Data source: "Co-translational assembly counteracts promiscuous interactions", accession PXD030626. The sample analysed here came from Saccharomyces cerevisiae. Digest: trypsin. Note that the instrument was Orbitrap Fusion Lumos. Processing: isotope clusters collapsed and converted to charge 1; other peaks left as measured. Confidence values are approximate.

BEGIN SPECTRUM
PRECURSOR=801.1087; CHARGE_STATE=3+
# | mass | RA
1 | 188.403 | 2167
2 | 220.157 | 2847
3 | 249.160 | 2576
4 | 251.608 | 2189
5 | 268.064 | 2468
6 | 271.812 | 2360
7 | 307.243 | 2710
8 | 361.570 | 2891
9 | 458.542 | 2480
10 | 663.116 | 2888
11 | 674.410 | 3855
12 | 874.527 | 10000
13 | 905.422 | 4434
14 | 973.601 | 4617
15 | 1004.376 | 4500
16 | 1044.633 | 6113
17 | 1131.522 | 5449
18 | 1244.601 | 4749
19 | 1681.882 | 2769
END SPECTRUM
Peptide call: YIAEEGIEPELIAVSLLDIVSK (prob. 90%)
PTMs: none | Elemental formula: C110H181N23O36 | Monoisotopic mass: 2400.3040 Da | Precursor error: +0.1 ppm | Bonds covered: 7 of 21 | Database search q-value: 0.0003 | Protein: Protein DOP1 (DOP1, Q03921) | Precursor neutral mass: 2400.304 Da | Order taken from the database: Y1-E8, P9-E10, S15-L16, L17-K22
Matched peaks:
  249.160 a2
  674.410 y6
  874.527 y8
  905.422 b8
  973.601 y9
  1044.633 y10
  1131.522 b10
  1244.601 b11